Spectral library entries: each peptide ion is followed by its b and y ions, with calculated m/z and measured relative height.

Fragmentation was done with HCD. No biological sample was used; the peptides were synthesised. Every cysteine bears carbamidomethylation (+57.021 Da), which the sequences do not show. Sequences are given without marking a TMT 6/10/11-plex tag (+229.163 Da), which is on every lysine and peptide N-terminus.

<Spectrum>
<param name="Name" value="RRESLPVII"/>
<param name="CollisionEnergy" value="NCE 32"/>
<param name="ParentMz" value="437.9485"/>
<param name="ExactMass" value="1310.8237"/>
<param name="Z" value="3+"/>
<mz>132.102 245.186 271.690 379.727 436.269 484.796 534.330 590.872 1067.652</mz>
<I>14 5 2 1 12 22 100 18 1</I>
<assignment>"y1" "y2" "b2²⁺" "b4²⁺" "b5²⁺" "b6²⁺" "b7²⁺" "b8²⁺" "b7"</assignment>
</Spectrum>

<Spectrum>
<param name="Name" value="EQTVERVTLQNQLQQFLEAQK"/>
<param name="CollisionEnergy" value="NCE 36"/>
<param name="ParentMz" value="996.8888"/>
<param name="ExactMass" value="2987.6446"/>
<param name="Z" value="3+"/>
<mz>359.213 376.276 486.769 487.271 504.334 536.303 575.371 586.827 588.319 643.369 687.387 704.414 707.399 764.420 788.438 816.430 817.498 828.449 852.468 884.991 949.021 959.533 964.567 972.531 1013.050 1071.600 1086.584 1092.625 1143.126 1151.640 1172.647 1201.174 1207.647 1220.684 1243.166 1251.698 1285.731 1307.195 1315.727 1333.768 1413.790 1461.826 1527.833 1575.869 1768.975 1817.012 1897.034</mz>
<I>28 100 9 15 50 3 86 6 11 7 17 73 16 26 2 18 64 88 2 50 70 3 75 6 64 6 38 36 18 6 8 5 31 30 9 11 9 11 8 14 8 2 7 3 5 2 3</I>
<assignment>"b1" "y1" "b6²⁺" "b2" "y2" "b7²⁺" "y3" "b8²⁺" "b3" "b9²⁺" "b4" "y4" "b10²⁺" "b11²⁺" "y11²⁺" "b5" "y5" "b12²⁺" "y12²⁺" "b13²⁺" "b14²⁺" "y14²⁺" "y6" "b6" "b15²⁺" "b7" "b16²⁺" "y7" "b17²⁺" "y17²⁺" "b8" "y18²⁺" "b18²⁺" "y8" "b19²⁺" "y19²⁺" "b9" "b20²⁺" "y20²⁺" "y9" "b10" "y10" "b11" "y11" "b13" "y13" "b14"</assignment>
</Spectrum>

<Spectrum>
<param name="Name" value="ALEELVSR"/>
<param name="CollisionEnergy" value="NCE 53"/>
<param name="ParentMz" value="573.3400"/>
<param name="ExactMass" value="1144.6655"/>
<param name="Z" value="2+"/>
<mz>175.119 262.151 301.207 361.219 414.291 474.303 543.334 603.346 672.377 732.389 785.461 845.473</mz>
<I>95 24 89 12 59 19 100 9 70 3 6 2</I>
<assignment>"y1" "y2" "b1" "y3" "b2" "y4" "b3" "y5" "b4" "y6" "b5" "y7"</assignment>
</Spectrum>

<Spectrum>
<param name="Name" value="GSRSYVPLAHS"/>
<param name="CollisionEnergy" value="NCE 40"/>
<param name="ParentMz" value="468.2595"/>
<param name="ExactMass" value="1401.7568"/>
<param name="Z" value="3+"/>
<mz>106.050 243.109 265.666 287.192 309.182 314.146 374.224 390.714 440.248 488.774 524.283 545.316 580.835 617.357 780.420 879.489 976.541 1089.625</mz>
<I>3 25 7 2 8 4 2 26 74 100 4 77 22 2 8 17 3 3</I>
<assignment>"y1" "y2" "b3²⁺" "b1" "b4²⁺" "y3" "b2" "b5²⁺" "b6²⁺" "b7²⁺" "y5" "b8²⁺" "b9²⁺" "b4" "b5" "b6" "b7" "b8"</assignment>
</Spectrum>